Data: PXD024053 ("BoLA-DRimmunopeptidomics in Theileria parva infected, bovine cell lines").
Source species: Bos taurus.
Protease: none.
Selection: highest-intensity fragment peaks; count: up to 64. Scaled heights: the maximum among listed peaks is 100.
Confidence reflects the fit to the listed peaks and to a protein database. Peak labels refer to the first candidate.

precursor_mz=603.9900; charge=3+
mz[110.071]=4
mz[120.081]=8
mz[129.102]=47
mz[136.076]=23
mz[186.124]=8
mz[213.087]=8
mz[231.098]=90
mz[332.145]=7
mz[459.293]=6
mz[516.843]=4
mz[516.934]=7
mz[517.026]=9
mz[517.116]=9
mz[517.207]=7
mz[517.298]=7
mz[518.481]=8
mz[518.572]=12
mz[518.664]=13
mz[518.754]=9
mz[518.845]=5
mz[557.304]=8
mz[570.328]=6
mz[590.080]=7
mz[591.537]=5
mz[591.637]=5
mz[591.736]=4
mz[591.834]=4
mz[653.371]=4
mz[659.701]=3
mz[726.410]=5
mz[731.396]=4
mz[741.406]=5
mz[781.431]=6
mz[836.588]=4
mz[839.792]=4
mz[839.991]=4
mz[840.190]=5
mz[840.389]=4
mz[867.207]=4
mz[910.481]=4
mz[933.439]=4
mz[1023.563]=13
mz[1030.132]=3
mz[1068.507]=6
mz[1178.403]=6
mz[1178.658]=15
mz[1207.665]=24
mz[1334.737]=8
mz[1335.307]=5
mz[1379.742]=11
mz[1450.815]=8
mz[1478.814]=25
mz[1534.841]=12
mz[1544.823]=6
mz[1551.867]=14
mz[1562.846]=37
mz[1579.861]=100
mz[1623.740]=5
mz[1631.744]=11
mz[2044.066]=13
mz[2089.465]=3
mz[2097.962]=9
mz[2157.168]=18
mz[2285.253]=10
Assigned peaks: 120.081 -> immonium F | 129.102 -> b2++ | 136.076 -> immonium Y | 213.087 -> y2-H2O+ | 231.098 -> y2+ | 332.145 -> y3+ | 731.396 -> b12-NH3++ | 781.431 -> b13-H2O++ | 910.481 -> b7+ | 1023.563 -> b8+ | 1379.742 -> b11+ | 1450.815 -> a12+ | 1478.814 -> b12+ | 1551.867 -> a13+ | 1562.846 -> b13-NH3+ | 1579.861 -> b13+
What it could be:
- KKQFSQYIKNNVTPD (90%)
Formula: C81H128N22O25
Theoretical neutral mass: 1808.9421 Da
Bonds covered: 6 of 14
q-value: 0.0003
Precursor neutral mass: 1808.948 Da
Order not shown by the fragments: Q3-Y7, K9-N11, P14-D15